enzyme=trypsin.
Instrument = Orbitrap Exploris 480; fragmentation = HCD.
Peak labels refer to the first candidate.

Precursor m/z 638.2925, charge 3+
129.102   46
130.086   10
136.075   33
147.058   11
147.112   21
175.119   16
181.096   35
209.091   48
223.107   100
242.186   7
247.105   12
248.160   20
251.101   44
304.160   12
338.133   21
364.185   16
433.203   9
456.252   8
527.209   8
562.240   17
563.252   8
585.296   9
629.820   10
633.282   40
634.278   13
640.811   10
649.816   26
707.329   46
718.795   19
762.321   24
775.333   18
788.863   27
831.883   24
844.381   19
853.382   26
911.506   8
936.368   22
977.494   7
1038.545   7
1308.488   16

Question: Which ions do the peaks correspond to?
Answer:
175.119,y(1)+
304.160,y(2)+
433.203,y(3)+
562.240,y(4)+
633.282,y(5)+
762.321,y(6)+
936.368,y(7)+
1308.488,y(10)+
718.795,y(11)++
775.333,y(12)++
831.883,y(13)++
251.101,b(2)+
364.185,b(3)+
977.494,b(8)+
223.107,a(2)+
242.186,int. LK
136.075,Y immonium

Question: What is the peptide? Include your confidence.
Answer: SYLLKNEEC[Propionamide]EAEEER
ID confidence: probable

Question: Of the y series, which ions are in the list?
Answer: y1, y2, y3, y4, y5, y6, y7, y10, y11, y12 and y13.